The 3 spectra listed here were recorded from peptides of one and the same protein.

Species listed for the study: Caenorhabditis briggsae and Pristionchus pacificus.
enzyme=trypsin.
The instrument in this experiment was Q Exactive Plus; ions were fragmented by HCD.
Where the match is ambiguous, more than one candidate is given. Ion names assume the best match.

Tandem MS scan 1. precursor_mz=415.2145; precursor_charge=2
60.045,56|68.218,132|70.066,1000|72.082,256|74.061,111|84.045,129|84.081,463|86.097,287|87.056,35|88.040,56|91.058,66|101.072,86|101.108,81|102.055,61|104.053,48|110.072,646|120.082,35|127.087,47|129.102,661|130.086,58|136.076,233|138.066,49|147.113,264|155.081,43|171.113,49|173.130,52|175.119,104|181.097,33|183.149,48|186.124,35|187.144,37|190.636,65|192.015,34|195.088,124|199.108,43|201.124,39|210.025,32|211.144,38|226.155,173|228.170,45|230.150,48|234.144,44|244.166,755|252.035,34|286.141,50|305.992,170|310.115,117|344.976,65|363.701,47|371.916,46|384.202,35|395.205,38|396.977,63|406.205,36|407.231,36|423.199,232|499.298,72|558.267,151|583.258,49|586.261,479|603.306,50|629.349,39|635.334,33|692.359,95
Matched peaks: 147.113 -> y_1, 244.166 -> y_2, 407.231 -> y_3, 635.334 -> y_5, 692.359 -> y_6, 195.088 -> b_2, 310.115 -> b_3, 423.199 -> b_4, 586.261 -> b_5, 129.102 -> y_1-H2O, 130.086 -> y_1-NH3, 226.155 -> y_2-H2O, 395.205 -> a_4, 558.267 -> a_5, 406.205 -> precursor-H2O 2+, 286.141 -> GDL internal, 70.066 -> immonium P, 84.081 -> immonium K-NH3, 86.097 -> immonium L/I, 88.040 -> immonium D, 101.108 -> immonium K, 110.072 -> immonium H, 136.076 -> immonium Y
Likeliest peptide: HGDLYPK, probability 99%

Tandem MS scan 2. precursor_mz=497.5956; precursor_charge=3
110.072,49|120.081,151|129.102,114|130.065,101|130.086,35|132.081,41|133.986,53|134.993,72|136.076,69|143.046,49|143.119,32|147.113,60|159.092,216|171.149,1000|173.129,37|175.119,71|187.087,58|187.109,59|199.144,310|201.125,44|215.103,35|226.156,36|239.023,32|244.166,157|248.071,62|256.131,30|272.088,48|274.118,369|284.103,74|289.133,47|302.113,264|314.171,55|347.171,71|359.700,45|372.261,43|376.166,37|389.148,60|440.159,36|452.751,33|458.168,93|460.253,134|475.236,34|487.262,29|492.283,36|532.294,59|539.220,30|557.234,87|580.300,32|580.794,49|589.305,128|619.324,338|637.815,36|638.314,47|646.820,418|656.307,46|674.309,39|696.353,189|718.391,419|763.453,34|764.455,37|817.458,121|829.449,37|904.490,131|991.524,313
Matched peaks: 147.113 -> y_1, 244.166 -> y_2, 372.261 -> y_3, 532.294 -> y_4, 619.324 -> y_5, 718.391 -> y_6, 359.700 -> y_6 2+, 817.458 -> y_7, 904.490 -> y_8, 452.751 -> y_8 2+, 991.524 -> y_9, 589.305 -> y_10 2+, 646.820 -> y_11 2+, 696.353 -> y_12 2+, 199.144 -> b_2, 314.171 -> b_3, 674.309 -> b_6, 129.102 -> y_1-H2O, 130.086 -> y_1-NH3, 226.156 -> y_2-H2O, 487.262 -> y_9-H2O 2+, 580.300 -> y_10-H2O 2+, 580.794 -> y_10-NH3 2+, 637.815 -> y_11-H2O 2+, 638.314 -> y_11-NH3 2+, 656.307 -> b_6-H2O, 171.149 -> a_2, 187.109 -> SV internal, 215.103 -> VD internal, 248.071 -> SC[+57.0215] internal, 274.118 -> WS internal, 289.133 -> C[+57.0215]K internal, 302.113 -> DW internal, 376.166 -> SC[+57.0215]K internal, 389.148 -> DWS internal, 475.236 -> VSC[+57.0215]K internal, 159.092 -> immonium W
Likeliest peptide: VVDWSSVVSC[+57.0215]KPK, probability 99%

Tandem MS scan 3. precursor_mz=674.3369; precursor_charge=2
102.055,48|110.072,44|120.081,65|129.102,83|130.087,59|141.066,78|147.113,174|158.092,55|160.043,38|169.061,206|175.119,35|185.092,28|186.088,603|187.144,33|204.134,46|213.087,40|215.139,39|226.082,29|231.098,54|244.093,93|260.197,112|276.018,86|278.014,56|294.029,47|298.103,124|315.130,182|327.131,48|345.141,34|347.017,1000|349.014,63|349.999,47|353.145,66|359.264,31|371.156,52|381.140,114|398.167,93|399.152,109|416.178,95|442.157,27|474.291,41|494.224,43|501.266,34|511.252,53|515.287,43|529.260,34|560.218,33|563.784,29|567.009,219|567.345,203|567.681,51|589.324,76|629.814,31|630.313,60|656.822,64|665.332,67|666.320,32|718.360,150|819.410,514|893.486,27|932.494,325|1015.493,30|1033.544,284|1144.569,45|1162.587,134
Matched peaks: 147.113 -> y_1, 260.197 -> y_2, 359.264 -> y_3, 474.291 -> y_4, 589.324 -> y_5, 718.360 -> y_6, 819.410 -> y_7, 932.494 -> y_8, 1033.544 -> y_9, 1162.587 -> y_10, 186.088 -> b_2, 315.130 -> b_3, 416.178 -> b_4, 529.260 -> b_5, 630.313 -> b_6, 129.102 -> y_1-H2O, 130.087 -> y_1-NH3, 1144.569 -> y_10-H2O, 629.814 -> y_11-H2O 2+, 169.061 -> b_2-NH3, 298.103 -> b_3-NH3, 398.167 -> b_4-H2O, 399.152 -> b_4-NH3, 511.252 -> b_5-H2O, 158.092 -> a_2, 501.266 -> a_5, 665.332 -> precursor-H2O 2+, 187.144 -> TL-CO internal, 213.087 -> ET-H2O internal, 215.139 -> TL internal, 226.082 -> NE-H2O internal, 231.098 -> ET internal, 244.093 -> NE internal, 327.131 -> NET-H2O internal, 345.141 -> NET internal, 102.055 -> immonium E
Likeliest peptide: ANETLTEDDVIK, probability 99%

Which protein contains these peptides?
AMP-binding protein (WBGene00099433, A0A2A6CA51, Pristionchus pacificus).

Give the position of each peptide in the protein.
HGDLYPK (28-34), VVDWSSVVSCKPK (163-175), ANETLTEDDVIK (493-504).

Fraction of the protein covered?
The peptides cover 32 of the 551 residues, i.e. 6%.